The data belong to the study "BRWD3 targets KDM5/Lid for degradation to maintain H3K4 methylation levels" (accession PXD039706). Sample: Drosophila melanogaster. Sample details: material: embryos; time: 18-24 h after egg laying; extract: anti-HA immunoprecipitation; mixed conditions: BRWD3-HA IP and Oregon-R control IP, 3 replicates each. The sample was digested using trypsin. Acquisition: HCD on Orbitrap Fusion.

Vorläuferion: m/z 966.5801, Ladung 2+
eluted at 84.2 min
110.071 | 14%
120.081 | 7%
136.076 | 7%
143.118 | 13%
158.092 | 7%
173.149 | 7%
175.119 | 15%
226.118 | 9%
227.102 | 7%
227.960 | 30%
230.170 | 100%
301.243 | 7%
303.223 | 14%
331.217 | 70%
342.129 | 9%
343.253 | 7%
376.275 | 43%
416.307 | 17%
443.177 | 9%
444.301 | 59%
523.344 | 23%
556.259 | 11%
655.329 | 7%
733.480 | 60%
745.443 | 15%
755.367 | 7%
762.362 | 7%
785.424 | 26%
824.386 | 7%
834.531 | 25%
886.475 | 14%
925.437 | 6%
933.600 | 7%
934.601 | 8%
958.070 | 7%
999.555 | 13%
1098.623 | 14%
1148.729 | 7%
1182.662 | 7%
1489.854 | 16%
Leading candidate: [+229.1629]-TLPEDTLVTPIFK[+229.1629]
Confidence: 99%
Formula: C85[13C]8H152N16[15N]2O25 | Precursor error: +3.7 ppm | Share of listed intensity explained: 73% | Backbone bonds with an ion: 9 of 12 | From protein: NADH dehydrogenase [ubiquinone] 1 alpha subcomplex subunit 13 (ND-B16.6, Q9W402) | Protein positions: 121-133 | Measured neutral mass: 1931.146 Da
Fragment annotation: {"imm F": 120.081, "PE internal": 227.102, "cleaved tag": 230.170, "a1": 303.223, "b1": 331.217, "PED internal": 342.129, "y1": 376.275, "a2": 416.307, "PEDT internal": 443.177, "b2": 444.301, "y2": 523.344, "PEDTL internal": 556.259, "PEDTLV internal": 655.329, "y4": 733.480, "b5": 785.424, "y5": 834.531, "b6": 886.475, "y6": 933.600, "precursor-NH3++": 958.070, "b7": 999.555, "b8": 1098.623}